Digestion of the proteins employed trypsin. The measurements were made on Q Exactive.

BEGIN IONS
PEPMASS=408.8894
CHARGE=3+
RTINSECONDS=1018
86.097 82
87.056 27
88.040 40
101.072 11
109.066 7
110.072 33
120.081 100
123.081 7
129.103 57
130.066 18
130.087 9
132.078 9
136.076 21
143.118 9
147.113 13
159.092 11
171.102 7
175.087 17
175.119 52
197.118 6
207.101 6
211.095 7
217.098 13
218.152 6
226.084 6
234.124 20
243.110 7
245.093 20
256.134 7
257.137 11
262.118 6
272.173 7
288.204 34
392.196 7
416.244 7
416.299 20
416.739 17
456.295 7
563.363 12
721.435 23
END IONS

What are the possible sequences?
NFNQGTFKIR
Probability: 99%
Other possibilities: none found

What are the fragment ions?
immonium L/I	86.097
a1	87.056
immonium Q	101.072
immonium F	120.081
y1	175.119
a2	234.124
internal NQ	243.110
b2-17	245.093
b2	262.118
y2	288.204
y7-18(2+)	416.244
y3	416.299
y7-17(2+)	416.739
y4	563.363
y6	721.435

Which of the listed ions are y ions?
y1, y2, y3, y4 and y6.

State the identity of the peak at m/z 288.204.
You are looking at y2 at m/z 288.204, which corresponds to the last 2 residues (IR), charge 1+.

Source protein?
Putative Nitrite oxidoreductase, cytochrome c containing membrane subunit (NITMOv2_3640, A0A0K2GHE3), residues 89 to 98.